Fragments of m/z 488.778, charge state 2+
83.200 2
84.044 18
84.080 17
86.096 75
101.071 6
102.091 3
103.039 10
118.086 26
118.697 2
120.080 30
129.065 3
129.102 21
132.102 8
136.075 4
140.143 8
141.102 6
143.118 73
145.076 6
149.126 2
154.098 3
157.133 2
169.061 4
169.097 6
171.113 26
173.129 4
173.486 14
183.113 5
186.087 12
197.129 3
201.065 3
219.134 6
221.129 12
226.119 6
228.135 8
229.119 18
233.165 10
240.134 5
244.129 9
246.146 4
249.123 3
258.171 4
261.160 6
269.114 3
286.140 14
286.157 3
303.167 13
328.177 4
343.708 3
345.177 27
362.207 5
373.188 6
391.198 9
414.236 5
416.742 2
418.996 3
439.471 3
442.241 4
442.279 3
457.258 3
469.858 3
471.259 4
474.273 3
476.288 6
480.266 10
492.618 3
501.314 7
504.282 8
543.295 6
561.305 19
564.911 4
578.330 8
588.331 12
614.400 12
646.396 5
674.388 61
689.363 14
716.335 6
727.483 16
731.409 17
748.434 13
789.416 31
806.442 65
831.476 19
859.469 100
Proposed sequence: GLDKFLGQV (high, 99%)
Mods: none
Molecular formula: C45H73N11O13
Precursor neutral mass: 975.541 Da
Fragment ions: [(859.469, "b8"), (86.096, "imm. L/I"), (143.118, "a2"), (806.442, "y7"), (674.388, "b6"), (789.416, "y7-NH3"), (120.080, "imm. F"), (171.113, "b2"), (118.086, "y1"), (561.305, "b5"), (831.476, "a8"), (84.044, "imm. Q-NH3"), (229.119, "y2-NH3"), (84.080, "imm. K-NH3"), (731.409, "b7"), (286.140, "b3"), (303.167, "y3"), (186.087, "int(GQ)"), (233.165, "int(FL-CO)"), (480.266, "precursor-NH3²⁺"), (244.129, "int(DK)"), (391.198, "int(DKF)"), (504.282, "int(LDKF)"), (228.135, "y2-H2O"), (101.071, "imm. Q"), (543.295, "b5-H2O"), (261.160, "int(FL)"), (414.236, "b4"), (646.396, "a6"), (246.146, "y2")]

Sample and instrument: Taxon: Homo sapiens. Sample details: run type: fraction series; strain: SK-N-MC expressing HLA-A*02:01; material: cells; health: Ewing sarcoma; treatment: untreated; extract: HLA class I peptides (bb7.2 immunoprecipitation); fraction: 4. A protease was not used on the sample before the peptides were measured. Data acquired on Orbitrap Fusion.